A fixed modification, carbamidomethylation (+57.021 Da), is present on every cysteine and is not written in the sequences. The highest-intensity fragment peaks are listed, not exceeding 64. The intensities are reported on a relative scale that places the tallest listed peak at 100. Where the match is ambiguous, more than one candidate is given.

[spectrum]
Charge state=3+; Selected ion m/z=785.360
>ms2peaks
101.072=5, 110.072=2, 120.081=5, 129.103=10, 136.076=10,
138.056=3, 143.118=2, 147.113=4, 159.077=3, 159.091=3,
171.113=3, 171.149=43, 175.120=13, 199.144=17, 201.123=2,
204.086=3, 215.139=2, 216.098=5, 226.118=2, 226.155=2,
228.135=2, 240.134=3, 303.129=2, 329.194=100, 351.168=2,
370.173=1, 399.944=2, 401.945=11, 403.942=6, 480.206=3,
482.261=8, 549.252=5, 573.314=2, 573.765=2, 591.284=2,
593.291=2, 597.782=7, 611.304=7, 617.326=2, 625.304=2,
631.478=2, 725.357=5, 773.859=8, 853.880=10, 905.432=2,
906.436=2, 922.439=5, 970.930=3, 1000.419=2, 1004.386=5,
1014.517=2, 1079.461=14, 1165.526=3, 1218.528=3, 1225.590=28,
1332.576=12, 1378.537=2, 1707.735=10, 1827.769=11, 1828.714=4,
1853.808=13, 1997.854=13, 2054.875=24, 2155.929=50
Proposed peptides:
#1 VVTGGSFCTIGETSENRDDPGR: near certain
Elemental formula: C95H152N30O38S | Matched intensity: 61% | Backbone bonds with an ion: 11 of 21 | Protein match: Uncharacterized protein (Tb11.02.0380, Q386M5) | Residues: 398-419 | Taxon: Trypanosoma brucei | Residues whose order the peaks leave open: T9-I10, G11-E12, T13-D19, P20-G21
Explained peaks: 175.120 (y1+ +R), 329.194 (y3+ +PG), 573.765 (y10++), 1332.576 (y12+ +GE), 773.859 (y14++ +TI), 853.880 (y15++ +C), 1853.808 (y16+ +F), 970.930 (y17++ +S), 1997.854 (y18+ +G), 2054.875 (y19+ +G), 2155.929 (y20+ +T), 199.144 (b2+ +VV), 171.149 (a2+), 143.118 (IG-CO internal), 159.077 (TG internal), 171.113 (IG internal), 201.123 (VT internal), 215.139 (TI internal), 216.098 (TGG internal), 303.129 (TGGS internal), 120.081 (imm(F))

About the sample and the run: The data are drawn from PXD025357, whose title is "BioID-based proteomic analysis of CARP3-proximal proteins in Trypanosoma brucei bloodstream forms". The sample was obtained from Trypanosoma brucei. Recorded for this sample: material: cells; time: bloodstream form. Proteins were digested with trypsin. Instrument used: Q Exactive. Fragments with a clear isotope pattern were recalculated as singly charged ions.